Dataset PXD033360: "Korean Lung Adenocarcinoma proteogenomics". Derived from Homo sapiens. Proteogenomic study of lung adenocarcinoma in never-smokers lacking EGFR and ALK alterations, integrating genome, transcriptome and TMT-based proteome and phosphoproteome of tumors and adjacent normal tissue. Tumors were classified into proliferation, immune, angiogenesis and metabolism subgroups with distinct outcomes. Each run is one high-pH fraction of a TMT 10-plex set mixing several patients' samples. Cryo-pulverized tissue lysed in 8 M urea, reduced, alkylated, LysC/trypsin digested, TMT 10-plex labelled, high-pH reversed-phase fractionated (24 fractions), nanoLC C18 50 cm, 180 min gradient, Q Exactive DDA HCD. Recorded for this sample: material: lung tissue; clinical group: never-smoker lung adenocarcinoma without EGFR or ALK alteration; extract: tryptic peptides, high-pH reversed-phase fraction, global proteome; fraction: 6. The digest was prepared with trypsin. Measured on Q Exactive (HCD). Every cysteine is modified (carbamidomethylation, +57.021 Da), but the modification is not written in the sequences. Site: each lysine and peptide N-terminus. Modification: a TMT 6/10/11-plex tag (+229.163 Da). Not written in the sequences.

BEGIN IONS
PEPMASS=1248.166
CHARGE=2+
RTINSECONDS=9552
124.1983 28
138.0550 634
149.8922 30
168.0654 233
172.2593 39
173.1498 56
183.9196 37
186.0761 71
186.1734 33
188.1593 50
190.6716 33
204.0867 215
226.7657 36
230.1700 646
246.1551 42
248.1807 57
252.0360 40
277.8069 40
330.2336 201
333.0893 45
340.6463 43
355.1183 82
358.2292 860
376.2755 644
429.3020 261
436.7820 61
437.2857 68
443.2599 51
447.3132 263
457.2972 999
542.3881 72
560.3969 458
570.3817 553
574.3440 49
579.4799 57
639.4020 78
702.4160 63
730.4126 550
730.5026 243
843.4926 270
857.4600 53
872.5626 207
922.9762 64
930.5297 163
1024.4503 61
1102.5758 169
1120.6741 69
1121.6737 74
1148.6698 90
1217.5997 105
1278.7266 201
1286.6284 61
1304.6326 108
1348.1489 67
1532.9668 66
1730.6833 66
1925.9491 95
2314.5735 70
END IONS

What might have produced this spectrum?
{"QVICLSGDDSSTCIGILAK": "very strong, 99%"}

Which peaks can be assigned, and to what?
230.1700 cleaved tag; 330.2336 a1; 358.2292 b1; 376.2755 y1; 429.3020 a2; 447.3132 y2; 457.2972 b2; 542.3881 a3; 560.3969 y3; 570.3817 b3; 702.4160 a4; 730.4126 b4; 730.5026 y5; 843.4926 b5; 930.5297 b6; 1102.5758 b8; 1217.5997 b9; 1278.7266 y10; 1286.6284 b10-H2O; 1304.6326 b10; 1925.9491 y16

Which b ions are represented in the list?
b1, b2, b3, b4, b5, b6, b8, b9 and b10.

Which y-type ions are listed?
y1, y2, y3, y5, y10 and y16.